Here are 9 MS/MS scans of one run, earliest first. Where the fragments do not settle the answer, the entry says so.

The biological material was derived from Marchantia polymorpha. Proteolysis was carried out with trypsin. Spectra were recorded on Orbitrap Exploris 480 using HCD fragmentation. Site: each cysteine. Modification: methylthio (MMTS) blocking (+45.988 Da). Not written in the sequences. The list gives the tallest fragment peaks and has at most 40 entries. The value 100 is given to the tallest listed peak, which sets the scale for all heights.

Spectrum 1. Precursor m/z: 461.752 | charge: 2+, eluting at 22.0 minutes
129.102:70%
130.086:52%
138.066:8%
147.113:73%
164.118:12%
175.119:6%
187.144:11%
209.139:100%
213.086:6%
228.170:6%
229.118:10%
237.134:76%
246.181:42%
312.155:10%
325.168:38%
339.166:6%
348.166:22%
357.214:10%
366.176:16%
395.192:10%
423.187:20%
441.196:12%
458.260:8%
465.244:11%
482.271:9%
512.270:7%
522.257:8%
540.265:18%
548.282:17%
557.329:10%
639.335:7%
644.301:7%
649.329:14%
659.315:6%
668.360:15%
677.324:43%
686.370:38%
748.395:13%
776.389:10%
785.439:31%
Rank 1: HVEVT(-18.01)EVK - moderate; else HVEVTE(-18.01)VK - very weak
The doubt is over which residue is modified.
Protein: Nucleolar protein 56 (AXG93_2415s1090, A0A176VUP9)
Assigned peaks, taking the likeliest candidate: 129.102: y1-H2O, 130.086: y1-NH3, 147.113: y1, 209.139: a2, 213.086: T(-18.01)E internal, 228.170: y2-H2O, 229.118: VE internal, 237.134: b2, 246.181: y2, 312.155: EVT(-18.01) internal, 339.166: b6++, 348.166: b3-H2O, 357.214: y3-H2O, 366.176: b3, 441.196: EVT(-18.01)E internal, 458.260: y4, 465.244: b4, 548.282: b5, 557.329: y5, 649.329: a6, 659.315: b6-H2O, 668.360: y6-H2O, 677.324: b6, 686.370: y6, 748.395: a7, 776.389: b7, 785.439: y7

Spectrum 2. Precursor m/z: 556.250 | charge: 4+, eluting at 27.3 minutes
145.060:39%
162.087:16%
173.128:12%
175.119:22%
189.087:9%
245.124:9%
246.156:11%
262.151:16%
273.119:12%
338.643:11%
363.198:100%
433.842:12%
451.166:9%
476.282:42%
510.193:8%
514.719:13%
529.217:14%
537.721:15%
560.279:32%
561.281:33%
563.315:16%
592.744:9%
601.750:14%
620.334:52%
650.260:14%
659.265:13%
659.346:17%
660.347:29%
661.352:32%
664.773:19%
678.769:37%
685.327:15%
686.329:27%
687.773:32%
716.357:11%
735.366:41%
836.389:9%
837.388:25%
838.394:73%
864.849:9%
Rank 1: ESSHSGHGSAHAGN(+0.98)GLDGSITSR - strong
Assigned peaks: 145.060: SG internal, 175.119: y1, 189.087: a2, 245.124: y2-NH3, 262.151: y2, 363.198: y3, 476.282: y4, 510.193: b5-H2O, 537.721: b11++, 563.315: y5, 592.744: b13-H2O++, 601.750: b13++, 620.334: y6, 650.260: b14-H2O++, 659.265: b14++, 678.769: b15-H2O++, 687.773: b15++, 735.366: y7, 864.849: b19-H2O++

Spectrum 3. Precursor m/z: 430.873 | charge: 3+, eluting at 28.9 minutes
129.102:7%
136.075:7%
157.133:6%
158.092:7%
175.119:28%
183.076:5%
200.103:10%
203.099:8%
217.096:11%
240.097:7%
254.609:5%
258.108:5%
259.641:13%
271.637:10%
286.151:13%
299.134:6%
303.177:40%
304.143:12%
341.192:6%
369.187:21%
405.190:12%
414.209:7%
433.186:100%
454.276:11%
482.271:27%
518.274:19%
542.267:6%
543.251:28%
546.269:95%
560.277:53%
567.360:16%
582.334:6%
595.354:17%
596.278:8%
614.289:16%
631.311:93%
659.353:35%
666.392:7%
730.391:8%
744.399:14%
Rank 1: QSSQDYGHLAGK - weak
Assigned peaks: 129.102: y1-H2O, 136.075: Y immonium, 582.334: y6

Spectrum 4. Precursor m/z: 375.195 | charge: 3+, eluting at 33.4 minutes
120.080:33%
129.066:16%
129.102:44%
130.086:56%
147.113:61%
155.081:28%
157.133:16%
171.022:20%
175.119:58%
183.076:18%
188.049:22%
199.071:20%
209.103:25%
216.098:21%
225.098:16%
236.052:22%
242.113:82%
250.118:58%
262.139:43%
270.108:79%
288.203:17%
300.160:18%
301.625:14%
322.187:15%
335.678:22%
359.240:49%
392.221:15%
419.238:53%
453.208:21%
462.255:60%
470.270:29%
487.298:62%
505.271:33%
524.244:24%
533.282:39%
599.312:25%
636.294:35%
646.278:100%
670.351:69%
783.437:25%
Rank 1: ADT(-18.01)AIAHSLDK - weak; else AD(-18.01)TAIAHSLDK - very weak
The doubt is over which residue is modified.
Assigned peaks, taking the likeliest candidate: 129.102: y1-H2O, 130.086: y1-NH3, 147.113: y1, 242.113: a3, 262.139: y2, 270.108: b3, 300.160: y5++, 322.187: IAH internal, 335.678: y6++, 392.221: y7++, 453.208: HSLD internal, 462.255: y4, 599.312: y5, 670.351: y6, 783.437: y7

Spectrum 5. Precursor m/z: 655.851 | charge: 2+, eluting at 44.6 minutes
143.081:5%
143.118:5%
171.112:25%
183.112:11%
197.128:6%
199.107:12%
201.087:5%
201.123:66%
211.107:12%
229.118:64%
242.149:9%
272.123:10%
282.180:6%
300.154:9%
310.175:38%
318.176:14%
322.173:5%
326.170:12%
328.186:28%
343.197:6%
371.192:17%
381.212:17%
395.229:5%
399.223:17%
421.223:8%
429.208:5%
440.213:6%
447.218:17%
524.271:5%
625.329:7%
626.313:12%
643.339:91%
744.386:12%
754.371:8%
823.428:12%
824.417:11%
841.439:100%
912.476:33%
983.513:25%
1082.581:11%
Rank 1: EVVAAPTPVENGK - very strong
Protein: Nucleolar protein 56 (AXG93_2415s1090, A0A176VUP9)
Termini: one end was not made by the enzyme
Assigned peaks: 143.081: AA internal, 143.118: VA-CO internal, 171.112: VA internal, 197.128: PV internal, 199.107: PT internal, 201.123: a2, 211.107: b2-H2O, 229.118: b2, 242.149: VAA internal, 310.175: b3-H2O, 318.176: y3, 322.173: y6++, 326.170: PVE internal, 328.186: b3, 381.212: b4-H2O, 395.229: PTPV internal, 399.223: b4, 421.223: y8++, 429.208: y4-H2O, 440.213: PVEN internal, 447.218: y4, 524.271: PTPVE internal, 625.329: y6-H2O, 626.313: y6-NH3, 643.339: y6, 744.386: y7, 823.428: y8-H2O, 824.417: y8-NH3, 841.439: y8, 912.476: y9, 983.513: y10, 1082.581: y11

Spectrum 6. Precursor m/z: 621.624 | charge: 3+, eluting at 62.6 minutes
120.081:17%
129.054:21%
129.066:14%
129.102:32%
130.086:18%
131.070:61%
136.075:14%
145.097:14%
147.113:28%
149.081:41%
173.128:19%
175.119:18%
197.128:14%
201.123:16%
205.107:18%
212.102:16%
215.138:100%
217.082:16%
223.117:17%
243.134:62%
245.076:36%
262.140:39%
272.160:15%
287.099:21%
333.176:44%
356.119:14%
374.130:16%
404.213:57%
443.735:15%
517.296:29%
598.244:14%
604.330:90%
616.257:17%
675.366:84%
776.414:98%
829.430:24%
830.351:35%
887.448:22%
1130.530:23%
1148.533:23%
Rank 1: LEN(+0.98)GNSVDEQTASLAADK - strong; else LENGN(+0.98)SVDEQTASLAADK - very weak
The doubt is over which residue is modified.
Protein: Uncharacterized protein (AXG93_1823s1020, A0A176VWK6)
Assigned peaks, taking the likeliest candidate: 129.102: y1-H2O, 130.086: y1-NH3, 147.113: y1, 173.128: SL-CO internal, 201.123: SL internal, 215.138: a2, 217.082: EN(+0.98)-CO internal, 243.134: b2, 245.076: EN(+0.98) internal, 262.140: y2, 272.160: ASL internal, 287.099: N(+0.98)GN internal, 333.176: y3, 374.130: N(+0.98)GNS internal, 404.213: y4, 443.735: y9-H2O++, 517.296: y5, 598.244: b6-H2O, 604.330: y6, 616.257: b6, 675.366: y7, 776.414: y8, 830.351: b8, 887.448: y9-NH3, 1130.530: y11-H2O, 1148.533: y11

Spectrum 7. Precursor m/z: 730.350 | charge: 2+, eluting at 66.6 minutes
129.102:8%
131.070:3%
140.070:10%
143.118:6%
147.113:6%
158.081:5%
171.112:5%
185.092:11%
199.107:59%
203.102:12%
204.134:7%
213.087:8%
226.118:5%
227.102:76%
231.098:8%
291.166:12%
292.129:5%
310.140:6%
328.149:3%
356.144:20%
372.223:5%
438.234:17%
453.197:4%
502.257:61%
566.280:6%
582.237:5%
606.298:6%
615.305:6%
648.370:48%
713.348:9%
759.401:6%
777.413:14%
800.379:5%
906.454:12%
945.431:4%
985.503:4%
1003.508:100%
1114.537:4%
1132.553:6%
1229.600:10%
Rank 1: ETPEPEEPIFSGK - very strong
Termini: one end was not made by the enzyme
Assigned peaks: 129.102: y1-H2O, 147.113: y1, 171.112: TP-CO internal, 199.107: TP internal, 203.102: a2, 204.134: y2, 213.087: b2-H2O, 227.102: PE internal, 231.098: b2, 291.166: y3, 292.129: FSG internal, 310.140: b3-H2O, 328.149: b3, 356.144: EPE internal, 438.234: y4, 453.197: PEPE internal, 502.257: y9++, 566.280: PEEPI internal, 582.237: PEPEE internal, 606.298: y11-H2O++, 615.305: y11++, 648.370: y6, 713.348: PEEPIF internal, 759.401: y7-H2O, 777.413: y7, 906.454: y8, 985.503: y9-H2O, 1003.508: y9, 1114.537: y10-H2O, 1132.553: y10, 1229.600: y11

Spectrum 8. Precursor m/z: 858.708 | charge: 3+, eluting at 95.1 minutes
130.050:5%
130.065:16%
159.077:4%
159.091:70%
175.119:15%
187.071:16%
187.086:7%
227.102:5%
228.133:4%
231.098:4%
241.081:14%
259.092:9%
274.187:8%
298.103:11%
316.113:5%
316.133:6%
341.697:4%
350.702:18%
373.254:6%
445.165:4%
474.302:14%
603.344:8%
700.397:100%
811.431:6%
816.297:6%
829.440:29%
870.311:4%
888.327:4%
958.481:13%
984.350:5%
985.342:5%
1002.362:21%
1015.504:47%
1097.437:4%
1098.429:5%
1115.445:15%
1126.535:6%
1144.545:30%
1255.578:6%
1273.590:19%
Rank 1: LNN(+0.98)DDQDADLWEEGEEPETVVR - moderate; else LNNDDQ(+0.98)DADLWEEGEEPETVVR - very weak
The doubt is over which residue is modified.
Protein: Putative rRNA methyltransferase (AXG93_1774s1070, A0A176W1Q6)
Assigned peaks, taking the likeliest candidate: 159.077: DA-CO internal, 159.091: W immonium, 175.119: y1, 187.071: DA internal, 227.102: EP internal, 228.133: b2, 231.098: ET internal, 241.081: EE-H2O internal, 259.092: EE internal, 274.187: y2, 298.103: EEG-H2O internal, 316.113: EEG internal, 341.697: y6-H2O++, 350.702: y6++, 373.254: y3, 474.302: y4, 603.344: y5, 700.397: y6, 811.431: y7-H2O, 816.297: b7, 829.440: y7, 870.311: b8-NH3, 958.481: y8, 984.350: b9-H2O, 985.342: b9-NH3, 1002.362: b9, 1015.504: y9, 1097.437: b10-H2O, 1098.429: b10-NH3, 1115.445: b10, 1126.535: y10-H2O, 1144.545: y10, 1255.578: y11-H2O, 1273.590: y11

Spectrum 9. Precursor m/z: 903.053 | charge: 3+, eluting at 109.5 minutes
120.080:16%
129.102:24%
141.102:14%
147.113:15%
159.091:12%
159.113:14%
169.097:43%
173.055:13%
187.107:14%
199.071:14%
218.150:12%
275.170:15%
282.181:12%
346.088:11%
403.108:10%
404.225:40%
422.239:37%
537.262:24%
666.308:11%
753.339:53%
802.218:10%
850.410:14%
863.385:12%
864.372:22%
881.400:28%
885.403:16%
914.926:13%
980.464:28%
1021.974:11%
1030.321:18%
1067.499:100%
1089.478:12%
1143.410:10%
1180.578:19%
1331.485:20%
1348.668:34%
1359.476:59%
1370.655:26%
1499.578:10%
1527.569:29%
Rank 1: GDDDDFDVEISEPAISVQSEDFGAK, carrying a sodium ion in place of a proton (+21.982 Da) at an undetermined site - strong
Assigned peaks: 120.080: F immonium, 129.102: y1-H2O, 141.102: PA-CO internal, 147.113: y1, 159.113: SV-CO internal, 169.097: PA internal, 173.055: b2, 187.107: SV internal, 218.150: y2, 275.170: y3, 282.181: PAI internal, 346.088: DDD internal, 403.108: b4, 404.225: y4-H2O, 422.239: y4, 537.262: y5, 666.308: y6, 753.339: y7, 863.385: y8-H2O, 864.372: y8-NH3, 881.400: y8, 914.926: y17++, 980.464: y9, 1021.974: y19++, 1030.321: b9, 1067.499: y10, 1143.410: b10, 1180.578: y11, 1331.485: a12, 1348.668: y13, 1359.476: b12, 1499.578: a14, 1527.569: b14